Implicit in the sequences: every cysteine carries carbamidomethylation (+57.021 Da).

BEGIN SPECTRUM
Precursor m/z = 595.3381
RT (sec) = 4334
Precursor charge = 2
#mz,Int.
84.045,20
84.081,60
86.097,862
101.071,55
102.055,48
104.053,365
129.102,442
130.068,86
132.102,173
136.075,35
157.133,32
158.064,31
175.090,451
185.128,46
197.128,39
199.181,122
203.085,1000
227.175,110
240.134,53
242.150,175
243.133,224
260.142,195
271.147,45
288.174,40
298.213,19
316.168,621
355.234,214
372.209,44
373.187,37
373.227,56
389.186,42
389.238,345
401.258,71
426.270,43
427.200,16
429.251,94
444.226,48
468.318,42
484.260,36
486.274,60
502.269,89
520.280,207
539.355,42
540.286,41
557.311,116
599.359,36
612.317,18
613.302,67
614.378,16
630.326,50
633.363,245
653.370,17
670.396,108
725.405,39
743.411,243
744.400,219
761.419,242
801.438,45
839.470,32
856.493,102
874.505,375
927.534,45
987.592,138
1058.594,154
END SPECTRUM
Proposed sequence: MAILQIMKEL (high)
Chemical formula: C53H96N12O14S2 | Precursor mass error: +0.5 ppm | Explained intensity: 86% | Bonds covered: 7 of 9 | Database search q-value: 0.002 | Source protein: Transcription intermediary factor 1-beta (TRIM28, Q13263) | Residues: 297-306 | Species: Homo sapiens
Assignments: imm(E-H2O) = 84.045, imm(K-NH3) = 84.081, imm(L/I) = 86.097, imm(Q) = 101.071, imm(E) = 102.055, imm(M) = 104.053, y1 = 132.102, int AI-CO = 157.133, a2 = 175.090, int AI = 185.128, int IL-CO = 199.181, b2 = 203.085, int IL = 227.175, int LQ = 242.150, y2-H2O = 243.133, int MK = 260.142, a3 = 288.174, int AIL = 298.213, b3 = 316.168, int ILQ = 355.234, y3-NH3 = 372.209, int QIM = 373.187, int IMK = 373.227, int MKE = 389.186, y3 = 389.238, a4 = 401.258, int AILQ = 426.270, b4 = 429.251, int ILQI = 468.318, int LQIM = 486.274, y4-H2O = 502.269, y4 = 520.280, b5-NH3 = 540.286, b5 = 557.311, y5 = 633.363, b6-NH3 = 653.370, b6 = 670.396, y6-H2O = 743.411, y6-NH3 = 744.400, y6 = 761.419, b7 = 801.438, y7-H2O = 856.493, y7 = 874.505, y8 = 987.592

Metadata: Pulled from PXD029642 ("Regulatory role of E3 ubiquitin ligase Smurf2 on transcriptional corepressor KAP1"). Source species: Homo sapiens. The study asks how the E3 ubiquitin ligase SMURF2 binds, ubiquitinates and regulates the transcriptional corepressor KAP1. FLAG-KAP1 was co-expressed in HEK293T cells with wild-type SMURF2, catalytically inactive SMURF2 (CG) or an empty MYC vector. FLAG-KAP1 complexes were immunoprecipitated and analysed by mass spectrometry to define the KAP1 interactome and its ubiquitination. Sample conditions: strain: HEK293T; material: cells; genotype: FLAG-KAP1 overexpression. Proteins were proteolysed with trypsin. Fragmentation was carried out by HCD, with Q Exactive as the instrument.